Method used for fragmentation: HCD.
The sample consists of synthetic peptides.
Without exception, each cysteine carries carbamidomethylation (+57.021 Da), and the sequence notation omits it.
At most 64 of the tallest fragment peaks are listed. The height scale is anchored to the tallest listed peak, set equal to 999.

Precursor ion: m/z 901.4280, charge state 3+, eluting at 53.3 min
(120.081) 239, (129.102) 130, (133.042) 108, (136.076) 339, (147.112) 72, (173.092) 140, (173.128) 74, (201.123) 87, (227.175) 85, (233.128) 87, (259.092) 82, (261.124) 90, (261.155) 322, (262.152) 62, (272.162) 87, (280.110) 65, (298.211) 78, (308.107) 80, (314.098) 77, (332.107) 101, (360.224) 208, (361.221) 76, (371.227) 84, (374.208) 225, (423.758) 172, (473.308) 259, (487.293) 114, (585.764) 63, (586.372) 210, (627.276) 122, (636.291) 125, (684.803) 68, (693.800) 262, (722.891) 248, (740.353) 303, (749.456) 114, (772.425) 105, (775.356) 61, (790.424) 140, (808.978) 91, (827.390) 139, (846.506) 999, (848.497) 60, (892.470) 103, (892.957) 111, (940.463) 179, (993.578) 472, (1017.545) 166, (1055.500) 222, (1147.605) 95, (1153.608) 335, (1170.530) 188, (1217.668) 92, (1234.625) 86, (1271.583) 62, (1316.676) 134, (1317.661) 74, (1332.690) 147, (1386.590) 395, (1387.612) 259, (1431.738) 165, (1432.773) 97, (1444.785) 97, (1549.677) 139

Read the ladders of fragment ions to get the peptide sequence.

Precursor neutral mass is 2701.262 Da (m/z 901.4280, charge state 3+).

y-ion series, C-terminus onward, starting at 19.018 (water plus a proton):
y1 147.112: +128.094 = K
y2 261.155: +114.043 = N
y3 360.224: +99.069 = V
y4 473.308: +113.084 = L/I
y6 749.456: +276.148 = a gap that may be L/I + Y (this step gives no order)
y7 846.506: +97.050 = P
y8 993.578: +147.072 = F
y9 1153.608: +160.030 = C(+57.02)
y10 1316.676: +163.068 = Y
What is left from the last y ion to MH+: 1385.59 = a gap that this step does not resolve

b ions, from the N-terminus, starting at a proton (1.007):
b2 308.107: +307.100 = a gap that may be C(+57.02) + F (this step gives no order)
b4 627.276: +319.169 = a gap that may be R + Y (this step gives no order)
b5 740.353: +113.077 = L/I
b6 827.390: +87.037 = S
b7 940.463: +113.073 = L/I
b8 1055.500: +115.037 = D
b9 1170.530: +115.030 = D
b10 1271.583: +101.053 = T
b11 1386.590: +115.007 = D

That gives [307.100 Da][319.169 Da]LSLDDTDYCFP[276.148 Da]LVNK; these steps do not settle the rest. L stands for leucine or isoleucine, which have the same mass.

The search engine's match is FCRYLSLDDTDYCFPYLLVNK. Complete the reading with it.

Gap 307.100 -> FC(+57.02) (307.099)
Gap 319.169 -> RY (319.164)
Gap 276.148 -> YL (276.147)
The whole peptide comes to 2701.256 Da, against 2701.262 measured.

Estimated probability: 99%
Assigned peaks: immonium F = 120.081; y1-H2O = 129.102; immonium C(cam) = 133.042; immonium Y = 136.076; y1 = 147.112; internal-LS-CO = 173.128; internal-LS = 201.123; internal-LL = 227.175; internal-PY-CO = 233.128; internal-PY = 261.124; y2 = 261.155; a2 = 280.110; b2 = 308.107; internal-DDT-H2O = 314.098; internal-DDT = 332.107; y3 = 360.224; internal-PYL = 374.208; y7++ = 423.758; y4 = 473.308; internal-PYLL = 487.293; b9++ = 585.764; b4 = 627.276; b10++ = 636.291; b11-H2O++ = 684.803; b11++ = 693.800; b5 = 740.353; y6 = 749.456; b6 = 827.390; y7 = 846.506; b7 = 940.463; y8 = 993.578; b8 = 1055.500; y9 = 1153.608; b9 = 1170.530; b10 = 1271.583; y10 = 1316.676; b11 = 1386.590; b12 = 1549.677